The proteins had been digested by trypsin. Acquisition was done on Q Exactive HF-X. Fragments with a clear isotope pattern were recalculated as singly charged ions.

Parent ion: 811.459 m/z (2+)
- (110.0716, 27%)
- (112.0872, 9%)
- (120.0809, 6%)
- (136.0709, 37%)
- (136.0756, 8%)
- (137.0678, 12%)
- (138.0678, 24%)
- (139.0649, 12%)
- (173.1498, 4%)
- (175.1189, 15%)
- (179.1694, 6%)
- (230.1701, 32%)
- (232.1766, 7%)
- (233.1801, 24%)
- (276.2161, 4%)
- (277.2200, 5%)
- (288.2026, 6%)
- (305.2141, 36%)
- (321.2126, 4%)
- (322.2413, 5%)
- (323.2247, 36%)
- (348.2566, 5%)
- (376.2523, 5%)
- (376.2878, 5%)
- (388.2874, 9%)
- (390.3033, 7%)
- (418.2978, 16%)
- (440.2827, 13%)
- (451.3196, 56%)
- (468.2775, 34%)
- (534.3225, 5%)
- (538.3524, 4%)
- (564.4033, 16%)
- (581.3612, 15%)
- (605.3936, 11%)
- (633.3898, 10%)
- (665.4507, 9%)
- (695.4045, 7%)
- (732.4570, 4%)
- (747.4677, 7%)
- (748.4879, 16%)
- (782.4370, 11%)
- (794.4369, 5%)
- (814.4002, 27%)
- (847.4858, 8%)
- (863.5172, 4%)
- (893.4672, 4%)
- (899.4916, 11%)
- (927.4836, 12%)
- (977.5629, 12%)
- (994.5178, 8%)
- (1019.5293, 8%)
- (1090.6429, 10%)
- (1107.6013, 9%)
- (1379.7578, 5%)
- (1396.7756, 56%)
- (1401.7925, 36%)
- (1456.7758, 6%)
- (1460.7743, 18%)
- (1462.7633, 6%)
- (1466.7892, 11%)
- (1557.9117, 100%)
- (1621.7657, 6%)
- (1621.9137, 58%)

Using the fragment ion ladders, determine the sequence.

The precursor at m/z 811.459, charge 2+, has a neutral mass of 1620.903 Da.

We read the y series from the C-terminus, starting from water plus a proton (19.018):
y1 451.3196: +432.3018 = K(+304.21)
y2 564.4033: +113.0837 = L/I
y3 665.4507: +101.0474 = T
Interval from the last y ion to the full peptide (MH+): 956.46 = an unread stretch

Beginning at a proton (1.007), read the b ions from the N-terminus:
b1 468.2775: +467.2702 = Y with the terminal +304.21
b2 581.3612: +113.0837 = L/I
b3 695.4045: +114.0433 = N

The complement of y 665.4507 lies 262.06 from b 695.4045: perhaps D + M(+15.99), or M + M (order unknown)

Putting the steps together: [TMTpro]-YLN[gap 262.06]TLK[TMTpro]. This is not a full sequence. Read L as L or I.

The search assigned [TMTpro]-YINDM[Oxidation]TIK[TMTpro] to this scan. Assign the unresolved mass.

- DM[Oxidation]: calculated 262.062, observed 262.06
Whole peptide: calculated 1620.904 Da, measured 1620.903.

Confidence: 99%
Assignments:
m/z 136.0756: imm Y
m/z 305.2141: whole tag
m/z 440.2827: a1+
m/z 451.3196: y1+
m/z 468.2775: b1+
m/z 564.4033: y2+
m/z 581.3612: b2+
m/z 665.4507: y3+
m/z 695.4045: b3+
m/z 748.4879: y4-CH4SO+
m/z 863.5172: y5-CH4SO+
m/z 893.4672: b5-CH4SO+
m/z 977.5629: y6-CH4SO+
m/z 994.5178: b6-CH4SO+
m/z 1090.6429: y7-CH4SO+
m/z 1107.6013: b7-CH4SO+
m/z 1621.9137: p+